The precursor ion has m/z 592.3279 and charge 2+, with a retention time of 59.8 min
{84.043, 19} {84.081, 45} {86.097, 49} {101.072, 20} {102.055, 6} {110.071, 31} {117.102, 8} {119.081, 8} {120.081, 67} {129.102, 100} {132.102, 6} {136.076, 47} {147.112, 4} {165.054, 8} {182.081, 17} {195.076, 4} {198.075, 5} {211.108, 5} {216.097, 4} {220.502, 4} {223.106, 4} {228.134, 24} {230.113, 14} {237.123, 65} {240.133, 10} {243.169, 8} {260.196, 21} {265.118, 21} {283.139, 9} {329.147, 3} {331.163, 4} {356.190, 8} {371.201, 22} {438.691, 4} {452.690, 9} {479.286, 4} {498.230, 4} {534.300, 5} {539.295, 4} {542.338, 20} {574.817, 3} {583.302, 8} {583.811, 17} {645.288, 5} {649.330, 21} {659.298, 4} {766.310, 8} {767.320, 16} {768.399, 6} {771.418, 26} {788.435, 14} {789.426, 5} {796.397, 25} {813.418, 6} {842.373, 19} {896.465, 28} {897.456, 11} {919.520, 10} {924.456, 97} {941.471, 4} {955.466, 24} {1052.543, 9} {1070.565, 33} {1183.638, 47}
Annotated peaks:
y1 132.102
y2 260.196
b2 265.118
b4 534.300
b5 649.330
b6 796.397
b7 924.456
b8 1052.543
y2-NH3 243.169
y6-H2O 788.435
y6-NH3 789.426
a2 237.123
a6 768.399
a7 896.465
precursor-NH3++ 583.811
precursor 1183.638
immonium Q-NH3 84.043
immonium K-NH3 84.081
immonium L/I 86.097
immonium Q 101.072
immonium F 120.081
immonium Y 136.076
Likeliest peptide: TYIRDFQKI
Posterior probability: 99%
Could also be: nothing close
Modifications: none
Theoretical neutral mass: 1182.6397 Da
Precursor mass error: +1.3 ppm
Backbone bonds with an ion: 6 of 8
Protein: DNA damage-regulated autophagy modulator protein 2 (DRAM2, Q6UX65)
Residues: 225-233
Neutral mass: 1182.641 Da
Order taken from the database: T1-Y2, I3-R4

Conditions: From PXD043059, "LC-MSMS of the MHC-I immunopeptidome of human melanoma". Derived from Homo sapiens. The study maps the MHC class I immunopeptidome of human melanoma to identify tumor antigens for immunotherapy. HLA class I-bound peptides were immunopurified and sequenced by LC-MS/MS, and the peptides were identified against sample-specific databases built from RNA-sequencing. The deposited runs come from several melanoma samples (cell lines or tumor tissues), each injected once or twice, with no treatment groups. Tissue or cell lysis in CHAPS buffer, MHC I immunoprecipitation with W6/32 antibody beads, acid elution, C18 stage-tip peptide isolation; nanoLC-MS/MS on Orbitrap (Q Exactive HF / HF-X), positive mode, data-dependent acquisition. Sample conditions: extract: MHC class I immunoprecipitated peptides. Digestion protocol: none (no protease).